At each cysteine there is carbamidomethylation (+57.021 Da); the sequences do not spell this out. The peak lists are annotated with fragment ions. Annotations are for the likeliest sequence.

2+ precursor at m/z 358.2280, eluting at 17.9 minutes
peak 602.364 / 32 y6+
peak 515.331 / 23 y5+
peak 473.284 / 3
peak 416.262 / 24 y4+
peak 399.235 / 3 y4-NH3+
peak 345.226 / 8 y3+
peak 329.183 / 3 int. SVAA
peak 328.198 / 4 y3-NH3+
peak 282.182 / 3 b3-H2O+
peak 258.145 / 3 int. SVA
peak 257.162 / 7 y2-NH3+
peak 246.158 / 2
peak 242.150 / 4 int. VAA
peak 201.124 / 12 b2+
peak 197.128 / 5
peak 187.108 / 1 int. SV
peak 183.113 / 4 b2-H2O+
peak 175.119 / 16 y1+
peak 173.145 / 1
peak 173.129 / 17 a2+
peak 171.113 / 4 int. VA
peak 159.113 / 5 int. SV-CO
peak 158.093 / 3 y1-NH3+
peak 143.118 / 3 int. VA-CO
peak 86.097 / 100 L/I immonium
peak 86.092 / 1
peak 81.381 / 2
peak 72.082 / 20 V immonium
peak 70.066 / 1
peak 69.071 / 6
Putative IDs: {"ISVAAVR": "99%"}
Molecular formula: C31H58N10O9
Theoretical neutral mass: 714.4388 Da
Precursor mass error: +3.7 ppm
Intensity explained: 93%
Bond coverage: 5 of 6
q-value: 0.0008
Species: Sordaria macrospora
Measured neutral mass: 714.441 Da
Residues the ladder does not order: A5-V6

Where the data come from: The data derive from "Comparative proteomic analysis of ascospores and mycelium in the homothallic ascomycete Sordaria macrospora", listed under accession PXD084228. The sample derives from Sordaria macrospora. Sample conditions: genotype: wild type; medium: SWG medium. The digest was prepared with trypsin. MS/MS on Q Exactive HF, fragmentation by HCD.